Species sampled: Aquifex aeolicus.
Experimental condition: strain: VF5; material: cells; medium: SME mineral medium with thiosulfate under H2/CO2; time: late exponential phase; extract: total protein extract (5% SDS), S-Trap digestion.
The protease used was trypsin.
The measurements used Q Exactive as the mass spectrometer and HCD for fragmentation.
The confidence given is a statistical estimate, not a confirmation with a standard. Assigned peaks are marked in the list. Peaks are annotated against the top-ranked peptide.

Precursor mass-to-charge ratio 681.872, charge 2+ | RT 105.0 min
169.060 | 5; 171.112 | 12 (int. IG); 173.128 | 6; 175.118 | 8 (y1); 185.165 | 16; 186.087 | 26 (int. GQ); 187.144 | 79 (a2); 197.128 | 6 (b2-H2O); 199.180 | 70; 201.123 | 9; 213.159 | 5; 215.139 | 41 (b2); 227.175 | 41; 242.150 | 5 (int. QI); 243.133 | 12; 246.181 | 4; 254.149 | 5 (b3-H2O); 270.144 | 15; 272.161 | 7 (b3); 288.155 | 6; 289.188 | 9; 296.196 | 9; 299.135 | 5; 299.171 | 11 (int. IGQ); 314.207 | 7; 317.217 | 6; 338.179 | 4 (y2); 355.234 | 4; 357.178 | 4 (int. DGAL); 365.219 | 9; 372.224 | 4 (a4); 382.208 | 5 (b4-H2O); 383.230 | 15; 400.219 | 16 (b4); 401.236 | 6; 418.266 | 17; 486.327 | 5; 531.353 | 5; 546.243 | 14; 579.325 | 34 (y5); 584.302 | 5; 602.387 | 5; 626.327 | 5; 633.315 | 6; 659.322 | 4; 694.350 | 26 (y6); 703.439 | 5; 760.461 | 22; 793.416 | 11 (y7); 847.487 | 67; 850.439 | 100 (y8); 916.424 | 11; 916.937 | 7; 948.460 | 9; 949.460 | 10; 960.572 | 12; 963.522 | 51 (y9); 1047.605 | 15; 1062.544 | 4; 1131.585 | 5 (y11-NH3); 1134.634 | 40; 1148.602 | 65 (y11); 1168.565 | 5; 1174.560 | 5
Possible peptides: {"TIGQIGVDGALYR": 0.99}
PTMs: none
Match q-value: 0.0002
Neutral mass: 1361.729 Da
Peptide ends: one end was not made by the enzyme